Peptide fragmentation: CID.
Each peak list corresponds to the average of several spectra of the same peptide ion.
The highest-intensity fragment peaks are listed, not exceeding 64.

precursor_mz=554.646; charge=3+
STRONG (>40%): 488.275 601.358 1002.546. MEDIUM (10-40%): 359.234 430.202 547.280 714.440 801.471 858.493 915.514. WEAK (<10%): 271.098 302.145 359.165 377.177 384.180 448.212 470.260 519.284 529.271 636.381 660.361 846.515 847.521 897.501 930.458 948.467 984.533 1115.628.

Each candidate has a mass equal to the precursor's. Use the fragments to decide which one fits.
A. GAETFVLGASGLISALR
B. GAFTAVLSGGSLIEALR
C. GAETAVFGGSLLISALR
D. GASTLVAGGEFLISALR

B - GAFTAVLSGGSLIEALR. b and y ion matches: 2 for A, 14 for B, 4 for C and 1 for D.

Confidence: 99%
Annotated peaks: 359.165 [b4-H2O], 359.234 [y3], 377.177 [b4], 430.202 [b5-H2O], 448.212 [b5], 470.260 [y4-H2O], 488.275 [y4], 519.284 [a6], 529.271 [b6-H2O], 547.280 [b6], 601.358 [y5], 660.361 [b7], 714.440 [y6], 801.471 [y7], 858.493 [y8], 897.501 [y9-H2O], 915.514 [y9], 930.458 [b11-H2O], 948.467 [b11], 984.533 [y10-H2O], 1002.546 [y10], 1115.628 [y11]